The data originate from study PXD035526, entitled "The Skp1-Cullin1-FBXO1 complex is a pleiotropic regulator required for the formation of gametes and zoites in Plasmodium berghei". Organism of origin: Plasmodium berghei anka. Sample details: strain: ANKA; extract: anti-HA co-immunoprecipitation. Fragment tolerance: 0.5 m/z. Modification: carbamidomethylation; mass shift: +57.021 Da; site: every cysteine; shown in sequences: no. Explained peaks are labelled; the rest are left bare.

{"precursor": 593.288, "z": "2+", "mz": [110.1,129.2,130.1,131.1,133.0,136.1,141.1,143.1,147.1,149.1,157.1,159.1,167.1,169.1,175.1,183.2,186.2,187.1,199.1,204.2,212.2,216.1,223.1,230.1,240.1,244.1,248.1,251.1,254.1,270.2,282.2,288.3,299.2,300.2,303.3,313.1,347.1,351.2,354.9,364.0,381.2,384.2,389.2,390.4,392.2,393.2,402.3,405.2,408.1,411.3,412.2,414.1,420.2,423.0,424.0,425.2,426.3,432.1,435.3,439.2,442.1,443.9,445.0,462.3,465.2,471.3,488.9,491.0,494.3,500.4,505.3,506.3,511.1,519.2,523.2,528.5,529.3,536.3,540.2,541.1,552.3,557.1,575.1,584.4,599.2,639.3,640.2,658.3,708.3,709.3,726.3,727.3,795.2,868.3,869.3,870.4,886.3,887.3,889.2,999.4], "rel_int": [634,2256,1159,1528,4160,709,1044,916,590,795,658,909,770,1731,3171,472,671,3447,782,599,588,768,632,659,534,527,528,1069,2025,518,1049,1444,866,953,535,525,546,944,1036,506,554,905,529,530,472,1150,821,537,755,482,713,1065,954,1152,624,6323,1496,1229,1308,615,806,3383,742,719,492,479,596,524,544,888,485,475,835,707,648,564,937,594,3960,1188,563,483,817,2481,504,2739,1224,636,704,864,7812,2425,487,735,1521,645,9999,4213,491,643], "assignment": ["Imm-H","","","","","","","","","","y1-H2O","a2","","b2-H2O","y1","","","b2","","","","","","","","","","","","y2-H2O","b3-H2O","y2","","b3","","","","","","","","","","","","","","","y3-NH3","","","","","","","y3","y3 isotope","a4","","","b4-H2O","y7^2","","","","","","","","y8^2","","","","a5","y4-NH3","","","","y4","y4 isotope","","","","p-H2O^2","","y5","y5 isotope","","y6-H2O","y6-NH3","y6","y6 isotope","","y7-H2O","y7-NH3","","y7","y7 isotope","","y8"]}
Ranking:
* EGICSVDHIR | very strong
Chemical formula: C48H80N16O17S
Monoisotopic mass: 1184.5608 Da
Backbone bonds with an ion: 8 of 9
Residues whose order the peaks leave open: E1-G2